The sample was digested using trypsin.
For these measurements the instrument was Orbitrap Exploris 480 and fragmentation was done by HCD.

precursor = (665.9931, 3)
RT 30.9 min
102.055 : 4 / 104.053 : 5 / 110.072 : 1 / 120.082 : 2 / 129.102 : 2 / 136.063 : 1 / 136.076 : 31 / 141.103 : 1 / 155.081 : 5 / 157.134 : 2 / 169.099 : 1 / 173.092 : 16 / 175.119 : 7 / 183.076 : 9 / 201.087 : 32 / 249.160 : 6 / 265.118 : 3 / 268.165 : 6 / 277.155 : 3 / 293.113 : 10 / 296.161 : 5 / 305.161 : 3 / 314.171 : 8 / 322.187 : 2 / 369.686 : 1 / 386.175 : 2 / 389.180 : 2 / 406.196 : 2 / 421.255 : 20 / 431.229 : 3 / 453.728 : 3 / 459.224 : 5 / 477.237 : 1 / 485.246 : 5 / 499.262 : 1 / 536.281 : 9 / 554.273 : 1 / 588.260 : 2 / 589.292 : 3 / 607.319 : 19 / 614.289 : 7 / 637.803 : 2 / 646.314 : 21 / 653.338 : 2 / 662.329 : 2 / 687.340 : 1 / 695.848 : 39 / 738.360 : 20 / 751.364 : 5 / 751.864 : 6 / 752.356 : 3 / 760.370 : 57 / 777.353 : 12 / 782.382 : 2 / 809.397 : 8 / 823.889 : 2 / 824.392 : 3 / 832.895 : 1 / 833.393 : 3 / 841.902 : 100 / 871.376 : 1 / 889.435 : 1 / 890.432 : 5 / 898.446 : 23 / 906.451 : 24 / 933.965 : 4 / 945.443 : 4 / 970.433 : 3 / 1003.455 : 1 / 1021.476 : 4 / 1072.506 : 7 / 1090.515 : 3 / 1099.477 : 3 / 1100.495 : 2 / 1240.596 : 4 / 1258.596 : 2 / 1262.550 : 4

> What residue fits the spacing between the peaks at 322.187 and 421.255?
The spacing comes out at 99.068. That corresponds to valine (V), residue mass 99.068.

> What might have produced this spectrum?
EAIYEVNRDPAMADVFR
Match confidence: 0.99

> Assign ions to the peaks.
102.055,a1
104.053,M immonium
120.082,F immonium
136.076,Y immonium
141.103,int PA-CO
169.099,int PA
173.092,a2
175.119,y1
183.076,b2-H2O
201.087,b2
249.160,int IY-CO
265.118,int YE-CO
277.155,int IY
293.113,int YE
296.161,b3-H2O
305.161,y2-NH3
314.171,b3
322.187,y2
369.686,y6 2+
386.175,int NRD
406.196,int IYE
421.255,y3
453.728,y8 2+
459.224,b4-H2O
477.237,b4
485.246,int VNRD
499.262,int EVNR
536.281,y4
588.260,b5-H2O
589.292,y10 2+
607.319,y5
637.803,y11-NH3 2+
646.314,y11 2+
687.340,b6-H2O
695.848,y12 2+
738.360,y6
751.364,y13-H2O 2+
751.864,y13-H2O 2+ isotope
760.370,y13 2+
809.397,y7
832.895,y14-H2O 2+
833.393,y14-NH3 2+
841.902,y14 2+
898.446,y15 2+
906.451,y8
933.965,y16 2+
1021.476,y9
1072.506,b9-H2O
1090.515,b9
1240.596,b11-H2O
1258.596,b11

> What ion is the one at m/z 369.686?
What appears at m/z 369.686 is y6 2+, namely the last 6 residues (MADVFR), charge 2+.

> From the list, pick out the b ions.
b2, b3, b4, b9 and b11.

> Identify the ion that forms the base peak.
Peak m/z 841.902 -> y14 2+: the last 14 residues (YEVNRDPAMADVFR), charge 2+.